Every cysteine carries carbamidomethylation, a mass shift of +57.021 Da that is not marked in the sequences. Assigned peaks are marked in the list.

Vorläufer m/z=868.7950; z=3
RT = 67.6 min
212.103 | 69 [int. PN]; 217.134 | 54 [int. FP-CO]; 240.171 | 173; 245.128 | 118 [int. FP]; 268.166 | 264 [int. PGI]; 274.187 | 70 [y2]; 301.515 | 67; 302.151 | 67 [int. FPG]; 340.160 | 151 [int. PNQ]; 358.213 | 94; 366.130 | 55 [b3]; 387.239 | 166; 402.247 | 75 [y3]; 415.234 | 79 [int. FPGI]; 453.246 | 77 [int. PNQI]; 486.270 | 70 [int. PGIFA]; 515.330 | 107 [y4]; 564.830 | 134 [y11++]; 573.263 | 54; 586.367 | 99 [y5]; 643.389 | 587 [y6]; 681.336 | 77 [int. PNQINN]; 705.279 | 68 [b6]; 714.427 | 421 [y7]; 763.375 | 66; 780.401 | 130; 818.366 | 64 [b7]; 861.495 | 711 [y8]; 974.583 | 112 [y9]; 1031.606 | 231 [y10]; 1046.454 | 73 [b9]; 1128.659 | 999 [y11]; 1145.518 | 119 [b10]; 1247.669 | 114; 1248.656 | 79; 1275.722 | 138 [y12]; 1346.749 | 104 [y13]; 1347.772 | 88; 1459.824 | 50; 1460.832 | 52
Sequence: SDYPNQINNVLAFPGIFAGALQVR
P(correct): 99%
Also possible: none
Molecular formula: C119H182N32O34
Error: +5.2 ppm
Matched intensity: 82%
Source protein: NADP-dependent malic enzyme (OGH68_24625, A0ABY6IBG4)
Precursor neutral mass: 2603.363 Da
Stretches of unproven order: S1-Y3, P4-Q6, V23-R24

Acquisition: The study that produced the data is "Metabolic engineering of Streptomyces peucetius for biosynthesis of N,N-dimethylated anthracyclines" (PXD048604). The sample was sourced from Streptomyces peucetius subsp. caesius. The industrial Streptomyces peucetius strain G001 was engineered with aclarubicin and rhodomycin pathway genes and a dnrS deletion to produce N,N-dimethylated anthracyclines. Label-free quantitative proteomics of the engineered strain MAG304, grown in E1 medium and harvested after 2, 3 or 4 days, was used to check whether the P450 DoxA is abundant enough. Proteins were proteolysed with trypsin. The peptide ions were fragmented by HCD; the mass spectrometer was Q Exactive HF.